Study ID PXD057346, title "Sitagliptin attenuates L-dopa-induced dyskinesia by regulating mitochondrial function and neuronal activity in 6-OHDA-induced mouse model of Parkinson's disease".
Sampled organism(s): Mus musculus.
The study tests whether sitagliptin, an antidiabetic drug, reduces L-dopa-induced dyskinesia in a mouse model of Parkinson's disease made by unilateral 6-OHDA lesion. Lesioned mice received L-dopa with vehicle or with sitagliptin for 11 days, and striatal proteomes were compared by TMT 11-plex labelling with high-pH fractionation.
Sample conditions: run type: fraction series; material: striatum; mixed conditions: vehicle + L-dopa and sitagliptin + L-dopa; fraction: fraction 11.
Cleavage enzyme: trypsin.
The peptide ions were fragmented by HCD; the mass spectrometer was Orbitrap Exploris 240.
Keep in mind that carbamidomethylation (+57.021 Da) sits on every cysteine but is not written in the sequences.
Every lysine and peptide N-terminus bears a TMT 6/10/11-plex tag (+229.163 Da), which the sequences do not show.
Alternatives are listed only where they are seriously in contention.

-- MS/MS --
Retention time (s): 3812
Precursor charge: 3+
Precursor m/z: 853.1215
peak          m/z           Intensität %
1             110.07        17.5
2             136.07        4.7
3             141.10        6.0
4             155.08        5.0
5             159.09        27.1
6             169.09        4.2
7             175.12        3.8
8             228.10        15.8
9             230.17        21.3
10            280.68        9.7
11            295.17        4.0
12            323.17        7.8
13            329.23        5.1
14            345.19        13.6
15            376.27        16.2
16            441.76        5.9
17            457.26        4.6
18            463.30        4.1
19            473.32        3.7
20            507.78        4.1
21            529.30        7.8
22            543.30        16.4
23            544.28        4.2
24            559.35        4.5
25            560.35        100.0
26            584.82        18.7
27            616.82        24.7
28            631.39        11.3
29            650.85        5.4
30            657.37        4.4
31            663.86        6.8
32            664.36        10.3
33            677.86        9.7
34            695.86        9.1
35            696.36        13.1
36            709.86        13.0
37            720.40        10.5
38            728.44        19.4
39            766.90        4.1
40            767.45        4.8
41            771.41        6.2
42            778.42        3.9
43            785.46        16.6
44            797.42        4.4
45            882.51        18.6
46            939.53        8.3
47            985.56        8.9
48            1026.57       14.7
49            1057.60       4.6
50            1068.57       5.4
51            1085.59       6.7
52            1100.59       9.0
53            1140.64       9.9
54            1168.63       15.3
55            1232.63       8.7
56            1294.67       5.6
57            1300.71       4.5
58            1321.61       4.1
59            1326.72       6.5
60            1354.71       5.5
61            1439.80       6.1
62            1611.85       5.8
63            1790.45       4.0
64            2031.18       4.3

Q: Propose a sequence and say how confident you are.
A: VIRGEETAM(+15.99)WISGPGPAPSK, high

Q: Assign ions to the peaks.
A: 376.27 = y1, 463.30 = y2, 560.35 = y3, 280.68 = y3(2+), 631.39 = y4, 728.44 = y5, 785.46 = y6, 882.51 = y7, 441.76 = y7(2+), 939.53 = y8, 1026.57 = y9, 329.23 = b1, 457.26 = b6(2+), 507.78 = b7(2+), 1085.59 = b8, 543.30 = b8(2+), 1232.63 = b9, 616.82 = b9(2+), 709.86 = b10(2+), 767.45 = b5-NH3, 1068.57 = b8-NH3, 1168.63 = b9-CH4SO, 1354.71 = b10-CH4SO, 1611.85 = b13-CH4SO, 1057.60 = a8, 141.10 = int. PA-CO, 155.08 = int. GP, 169.09 = int. PA, 323.17 = int. PGPA, 159.09 = imm. W, 230.17 = intact tag

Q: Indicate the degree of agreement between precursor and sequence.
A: -13.6 ppm, based on a calculated m/z of 853.1331.